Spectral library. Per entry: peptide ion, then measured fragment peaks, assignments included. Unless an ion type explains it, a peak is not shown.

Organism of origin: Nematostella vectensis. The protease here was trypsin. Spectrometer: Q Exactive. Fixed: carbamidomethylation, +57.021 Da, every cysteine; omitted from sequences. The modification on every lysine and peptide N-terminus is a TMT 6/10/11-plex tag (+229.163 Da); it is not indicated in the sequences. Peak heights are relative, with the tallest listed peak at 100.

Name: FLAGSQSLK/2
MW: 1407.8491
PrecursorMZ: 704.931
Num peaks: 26
120.0804 6 F immonium
230.1691 100 cleaved tag
349.2419 20 a1
376.2738 39 y1
377.2366 49 b1
462.3261 9 a2
489.3580 12 y2
490.3207 34 b2
533.3622 3 a3
561.3564 20 b3
576.3884 18 y3
618.3785 11 b4
687.4162 3 y4-NH3
791.4789 9 y5
805.4748 3 a6
815.4579 2 b6-H2O
833.4662 11 b6
848.4999 28 y6
892.5056 2 a7
902.4849 3 b7-H2O
919.5360 27 y7
920.4979 14 b7
1005.5834 3 a8
1015.5729 4 b8-H2O
1032.6201 24 y8
1033.5825 7 b8
Confidence in the match: very strong, 99%